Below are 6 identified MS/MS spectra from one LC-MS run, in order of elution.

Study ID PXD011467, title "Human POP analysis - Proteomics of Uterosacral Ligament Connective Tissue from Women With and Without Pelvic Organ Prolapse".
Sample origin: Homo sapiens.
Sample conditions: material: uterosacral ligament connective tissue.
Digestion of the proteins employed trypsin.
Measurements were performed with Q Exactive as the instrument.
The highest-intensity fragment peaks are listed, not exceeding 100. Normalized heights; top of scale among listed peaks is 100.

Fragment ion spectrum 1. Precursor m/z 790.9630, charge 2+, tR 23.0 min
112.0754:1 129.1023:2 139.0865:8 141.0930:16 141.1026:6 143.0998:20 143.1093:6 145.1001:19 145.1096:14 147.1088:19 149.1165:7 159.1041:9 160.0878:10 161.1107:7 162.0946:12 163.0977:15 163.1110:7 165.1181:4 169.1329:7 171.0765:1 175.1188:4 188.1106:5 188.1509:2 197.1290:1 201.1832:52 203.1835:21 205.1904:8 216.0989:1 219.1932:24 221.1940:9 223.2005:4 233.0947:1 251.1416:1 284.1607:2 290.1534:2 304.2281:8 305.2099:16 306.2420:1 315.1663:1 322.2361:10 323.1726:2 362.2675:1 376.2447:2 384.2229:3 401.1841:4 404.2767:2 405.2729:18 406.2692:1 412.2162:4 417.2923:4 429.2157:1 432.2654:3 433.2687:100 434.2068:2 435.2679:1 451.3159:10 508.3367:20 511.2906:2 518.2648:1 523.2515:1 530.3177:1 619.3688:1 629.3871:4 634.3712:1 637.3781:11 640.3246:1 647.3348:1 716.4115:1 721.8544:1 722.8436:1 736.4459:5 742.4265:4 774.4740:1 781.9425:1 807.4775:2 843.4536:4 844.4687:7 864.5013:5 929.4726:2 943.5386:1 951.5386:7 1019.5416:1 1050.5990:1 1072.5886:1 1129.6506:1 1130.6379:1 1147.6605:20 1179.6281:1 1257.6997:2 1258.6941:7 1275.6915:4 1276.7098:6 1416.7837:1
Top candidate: [+304.2054]-QPVSGAVEGK[+304.2054] as its M+1 isotope [confident, 99%]
Marked peaks: int PVS 284.1607, whole tag 305.2099, int VSGA 315.1663, a1 405.2729, int PVSGA 412.2162, b1 433.2687, y1 451.3159, y2 508.3367, b2 530.3177, y3-H2O 619.3688, b3 629.3871, y3 637.3781, b4 716.4115, y4 736.4459, p-NH3 2+ 781.9425, y5 807.4775, b6 844.4687, y6 864.5013, b7 943.5386, y7 951.5386, y8 1050.5990, b8 1072.5886, y9-H2O 1129.6506, y9-NH3 1130.6379, y9 1147.6605

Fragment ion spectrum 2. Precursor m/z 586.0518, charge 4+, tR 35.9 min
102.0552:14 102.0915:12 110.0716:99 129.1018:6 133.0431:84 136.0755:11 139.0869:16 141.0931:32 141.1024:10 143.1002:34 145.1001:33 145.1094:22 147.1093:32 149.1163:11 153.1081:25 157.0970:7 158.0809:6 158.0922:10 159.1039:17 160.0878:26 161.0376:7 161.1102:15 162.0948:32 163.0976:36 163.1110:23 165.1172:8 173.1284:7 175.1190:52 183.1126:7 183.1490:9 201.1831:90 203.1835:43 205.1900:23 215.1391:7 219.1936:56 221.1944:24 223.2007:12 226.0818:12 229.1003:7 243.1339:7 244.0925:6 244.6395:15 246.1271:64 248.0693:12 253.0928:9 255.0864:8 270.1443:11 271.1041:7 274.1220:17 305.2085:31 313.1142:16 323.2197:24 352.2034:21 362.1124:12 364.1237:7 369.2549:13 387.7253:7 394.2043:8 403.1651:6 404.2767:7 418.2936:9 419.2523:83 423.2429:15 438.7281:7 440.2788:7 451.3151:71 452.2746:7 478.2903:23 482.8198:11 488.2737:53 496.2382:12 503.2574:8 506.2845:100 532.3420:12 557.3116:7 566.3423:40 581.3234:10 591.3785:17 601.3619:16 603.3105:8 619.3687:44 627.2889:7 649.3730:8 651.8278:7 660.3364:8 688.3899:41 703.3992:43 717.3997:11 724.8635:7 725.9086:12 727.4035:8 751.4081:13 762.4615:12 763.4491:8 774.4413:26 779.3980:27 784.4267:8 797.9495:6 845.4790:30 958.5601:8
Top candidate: [+304.2054]-NSLC[+57.0215]IENSC[+57.0215]IAAHDK[+304.2054] as its M+1 isotope [confident, 99%]
Marked peaks: immonium E 102.0552, immonium H 110.0716, immonium C(cam) 133.0431, whole tag 305.2085, y3 2+ 352.2034, int NSC[+57.0215] 362.1124, y4 2+ 387.7253, int C[+57.0215]IE 403.1651, b1 419.2523, y5 2+ 423.2429, y1 451.3151, a2 478.2903, b2-H2O 488.2737, b2 506.2845, y2 566.3423, a3 591.3785, b3-H2O 601.3619, y8 2+ 603.3105, b3 619.3687, y9-NH3 2+ 651.8278, y9 2+ 660.3364, y3 703.3992, y10 2+ 724.8635, a4 751.4081, y4 774.4413, b4 779.3980, y5 845.4790, y6 958.5601

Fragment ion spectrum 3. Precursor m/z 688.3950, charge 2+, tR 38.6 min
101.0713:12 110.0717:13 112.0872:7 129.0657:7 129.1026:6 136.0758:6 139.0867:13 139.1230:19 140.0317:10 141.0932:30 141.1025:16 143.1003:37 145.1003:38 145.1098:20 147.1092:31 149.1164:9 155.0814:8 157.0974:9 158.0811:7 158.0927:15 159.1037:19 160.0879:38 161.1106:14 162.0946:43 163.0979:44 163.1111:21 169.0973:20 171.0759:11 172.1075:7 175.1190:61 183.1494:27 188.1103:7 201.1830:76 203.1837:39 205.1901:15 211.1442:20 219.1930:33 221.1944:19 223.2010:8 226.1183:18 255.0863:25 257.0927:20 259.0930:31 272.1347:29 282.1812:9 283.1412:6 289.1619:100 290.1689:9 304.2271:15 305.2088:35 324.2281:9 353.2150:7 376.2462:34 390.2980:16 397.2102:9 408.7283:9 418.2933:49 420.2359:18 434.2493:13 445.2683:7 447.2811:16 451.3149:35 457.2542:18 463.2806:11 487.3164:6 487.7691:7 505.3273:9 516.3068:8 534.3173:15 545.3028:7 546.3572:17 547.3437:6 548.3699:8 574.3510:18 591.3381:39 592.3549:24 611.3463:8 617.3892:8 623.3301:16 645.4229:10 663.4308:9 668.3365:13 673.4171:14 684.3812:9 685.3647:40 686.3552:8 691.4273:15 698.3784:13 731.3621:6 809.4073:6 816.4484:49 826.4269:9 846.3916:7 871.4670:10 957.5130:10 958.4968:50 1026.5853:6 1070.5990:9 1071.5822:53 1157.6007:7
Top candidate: [+304.2054]-ISSVPAIN[+0.9840]NR [probable, 95%]
Marked peaks: immonium R-NH3 112.0872, y1-NH3 158.0927, y1 175.1190, y2-NH3 272.1347, int PAI 282.1812, y2 289.1619, a1 390.2980, int PAIN[+0.9840] 397.2102, b1 418.2933, b2-H2O 487.3164, b2 505.3273, b3-H2O 574.3510, b3 592.3549, a4 663.4308, y6-NH3 668.3365, b4-H2O 673.4171, y6 685.3647, b4 691.4273, y8 871.4670, y9 958.4968, b8-NH3 1070.5990

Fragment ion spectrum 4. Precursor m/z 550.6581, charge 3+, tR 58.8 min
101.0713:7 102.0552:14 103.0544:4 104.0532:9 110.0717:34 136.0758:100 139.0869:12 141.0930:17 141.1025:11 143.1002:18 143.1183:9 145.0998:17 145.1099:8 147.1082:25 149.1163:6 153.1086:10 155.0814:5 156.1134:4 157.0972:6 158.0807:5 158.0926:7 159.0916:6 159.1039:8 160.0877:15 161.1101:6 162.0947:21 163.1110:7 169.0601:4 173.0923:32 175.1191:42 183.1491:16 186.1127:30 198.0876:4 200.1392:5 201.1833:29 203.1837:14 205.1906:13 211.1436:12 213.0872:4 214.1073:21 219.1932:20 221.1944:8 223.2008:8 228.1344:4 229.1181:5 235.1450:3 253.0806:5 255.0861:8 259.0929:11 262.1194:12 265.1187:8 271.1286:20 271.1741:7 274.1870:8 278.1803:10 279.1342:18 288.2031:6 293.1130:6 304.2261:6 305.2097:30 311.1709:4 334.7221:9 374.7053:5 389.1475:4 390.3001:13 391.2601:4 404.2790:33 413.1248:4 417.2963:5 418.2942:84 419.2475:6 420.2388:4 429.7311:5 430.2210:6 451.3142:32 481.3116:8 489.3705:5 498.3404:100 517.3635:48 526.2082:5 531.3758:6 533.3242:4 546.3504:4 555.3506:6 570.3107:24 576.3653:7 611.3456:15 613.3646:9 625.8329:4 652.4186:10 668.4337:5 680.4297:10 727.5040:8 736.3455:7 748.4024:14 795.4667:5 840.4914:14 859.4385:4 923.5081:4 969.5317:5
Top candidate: [+304.2054]-IVYEGGIDPILR as its M+1 isotope [confident, 99%]
Marked peaks: immonium E 102.0552, immonium Y 136.0758, y1-NH3 158.0926, y1 175.1191, int GGI 228.1344, y2-NH3 271.1741, y2 288.2031, whole tag 305.2097, a1 390.3001, b1 418.2942, y4-NH3 481.3116, a2 489.3705, y4 498.3404, b2 517.3635, y5 613.3646, b3 680.4297, y8 840.4914, b6 923.5081, y9 969.5317

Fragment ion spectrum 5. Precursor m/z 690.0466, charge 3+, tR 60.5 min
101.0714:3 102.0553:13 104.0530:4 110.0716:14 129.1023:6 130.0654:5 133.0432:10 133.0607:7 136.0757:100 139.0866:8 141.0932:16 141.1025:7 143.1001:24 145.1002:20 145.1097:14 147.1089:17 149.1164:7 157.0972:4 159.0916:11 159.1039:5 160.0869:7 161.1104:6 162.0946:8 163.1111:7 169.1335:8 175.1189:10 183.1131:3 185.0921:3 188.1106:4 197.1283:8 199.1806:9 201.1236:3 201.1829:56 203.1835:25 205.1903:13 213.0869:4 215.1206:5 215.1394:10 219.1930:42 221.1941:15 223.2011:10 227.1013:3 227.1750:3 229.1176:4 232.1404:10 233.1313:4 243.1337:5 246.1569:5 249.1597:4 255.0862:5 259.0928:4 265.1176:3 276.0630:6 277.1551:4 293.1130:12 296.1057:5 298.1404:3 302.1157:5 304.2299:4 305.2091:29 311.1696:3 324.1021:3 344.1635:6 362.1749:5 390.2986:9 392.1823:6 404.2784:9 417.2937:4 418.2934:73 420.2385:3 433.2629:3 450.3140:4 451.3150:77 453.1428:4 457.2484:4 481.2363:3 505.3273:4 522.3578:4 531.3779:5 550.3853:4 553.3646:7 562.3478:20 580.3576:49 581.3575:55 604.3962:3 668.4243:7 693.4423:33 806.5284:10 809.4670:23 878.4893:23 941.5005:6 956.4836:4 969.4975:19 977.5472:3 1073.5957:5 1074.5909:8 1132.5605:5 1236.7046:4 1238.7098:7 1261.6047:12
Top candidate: [+304.2054]-IYIDC[+57.0215]YEIIEK[+304.2054] as its M+1 isotope [confident, 99%]
Marked peaks: immonium E 102.0553, immonium C(cam) 133.0432, immonium Y 136.0757, int II-CO 199.1806, int ID-CO 201.1236, int EI-CO 215.1394, int II 227.1750, int ID 229.1176, int EI 243.1337, int YI-CO 249.1597, int YE-CO 265.1176, int DC[+57.0215] 276.0630, int YI 277.1551, int YE 293.1130, int C[+57.0215]Y-CO 296.1057, whole tag 305.2091, int C[+57.0215]Y 324.1021, a1 390.2986, int YID 392.1823, b1 418.2934, y1 451.3150, int C[+57.0215]YE 453.1428, a2 553.3646, y2-H2O 562.3478, y2 580.3576, b2 581.3575, y3 693.4423, y4 806.5284, b4 809.4670, a5 941.5005, b5 969.4975, b6 1132.5605, b7 1261.6047

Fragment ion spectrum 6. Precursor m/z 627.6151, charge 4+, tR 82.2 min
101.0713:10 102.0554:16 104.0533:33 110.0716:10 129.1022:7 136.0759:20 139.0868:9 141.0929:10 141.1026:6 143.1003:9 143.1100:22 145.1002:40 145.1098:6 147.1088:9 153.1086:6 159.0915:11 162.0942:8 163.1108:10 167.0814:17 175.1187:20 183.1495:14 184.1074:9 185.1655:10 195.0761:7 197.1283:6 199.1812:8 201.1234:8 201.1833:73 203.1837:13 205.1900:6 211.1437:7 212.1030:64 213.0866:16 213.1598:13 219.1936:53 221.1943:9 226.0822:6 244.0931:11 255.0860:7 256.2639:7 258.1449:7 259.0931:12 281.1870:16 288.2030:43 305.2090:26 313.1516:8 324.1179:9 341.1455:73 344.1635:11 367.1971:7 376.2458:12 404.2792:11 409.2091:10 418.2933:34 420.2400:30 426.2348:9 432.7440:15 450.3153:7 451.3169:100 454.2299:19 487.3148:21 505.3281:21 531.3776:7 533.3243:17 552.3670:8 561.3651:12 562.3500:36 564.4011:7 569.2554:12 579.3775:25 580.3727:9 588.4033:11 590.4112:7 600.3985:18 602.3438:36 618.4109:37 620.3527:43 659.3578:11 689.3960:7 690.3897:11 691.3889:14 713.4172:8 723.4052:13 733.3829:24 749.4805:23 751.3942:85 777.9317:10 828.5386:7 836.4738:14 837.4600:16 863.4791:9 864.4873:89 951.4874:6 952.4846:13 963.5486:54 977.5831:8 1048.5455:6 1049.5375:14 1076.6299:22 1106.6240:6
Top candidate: [+304.2054]-DLSMIVLLPNEIDGLQK[+304.2054] as its M+1 isotope [confident, 98%]
Marked peaks: immonium Q 101.0713, immonium E 102.0554, immonium M 104.0533, int PNE 341.1455, b1 420.2400, y1 451.3169, int LPNE 454.2299, a2 505.3281, b2 533.3243, y2-H2O 561.3651, y2-NH3 562.3500, int PNEID 569.2554, y2 579.3775, b3-H2O 602.3438, b3 620.3527, y9 2+ 659.3578, b4-H2O 733.3829, y4 749.4805, b4 751.3942, b5 864.4873, b6 963.5486, y6 977.5831, b7 1076.6299, y7 1106.6240